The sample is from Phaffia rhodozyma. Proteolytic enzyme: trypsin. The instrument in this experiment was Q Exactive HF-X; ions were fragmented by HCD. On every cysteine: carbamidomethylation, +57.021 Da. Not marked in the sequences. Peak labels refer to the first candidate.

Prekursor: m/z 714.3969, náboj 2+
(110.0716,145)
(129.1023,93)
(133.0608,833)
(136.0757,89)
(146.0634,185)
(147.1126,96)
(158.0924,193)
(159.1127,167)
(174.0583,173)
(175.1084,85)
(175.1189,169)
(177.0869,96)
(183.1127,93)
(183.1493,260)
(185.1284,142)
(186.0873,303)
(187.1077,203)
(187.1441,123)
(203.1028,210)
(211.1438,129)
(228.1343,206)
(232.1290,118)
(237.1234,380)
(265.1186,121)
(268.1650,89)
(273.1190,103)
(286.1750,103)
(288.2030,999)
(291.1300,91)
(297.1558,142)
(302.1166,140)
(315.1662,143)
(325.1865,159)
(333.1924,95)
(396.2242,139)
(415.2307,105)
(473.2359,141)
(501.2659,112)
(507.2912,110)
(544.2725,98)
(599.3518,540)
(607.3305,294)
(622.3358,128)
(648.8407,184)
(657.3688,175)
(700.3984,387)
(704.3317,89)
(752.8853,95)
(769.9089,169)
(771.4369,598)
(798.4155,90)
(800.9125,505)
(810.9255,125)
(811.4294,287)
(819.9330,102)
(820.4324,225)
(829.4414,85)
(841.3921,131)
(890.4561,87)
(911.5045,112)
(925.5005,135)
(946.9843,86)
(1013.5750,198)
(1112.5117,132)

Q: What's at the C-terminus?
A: R = arginine.

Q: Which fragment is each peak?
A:
* 158.0924 = y1-NH3
* 175.1189 = y1
* 185.1284 = b2
* 268.1650 = b3-H2O
* 286.1750 = b3
* 288.2030 = y2
* 415.2307 = K[+114.0429]AT internal
* 473.2359 = TEK[+114.0429] internal
* 507.2912 = y8++
* 544.2725 = ATEK[+114.0429] internal
* 599.3518 = y5
* 622.3358 = y10++
* 700.3984 = y6
* 771.4369 = y7
* 811.4294 = b7-H2O
* 829.4414 = b7
* 1013.5750 = y8

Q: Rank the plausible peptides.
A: LATEK[+114.0429]ATPVDIR
Probability: 0.99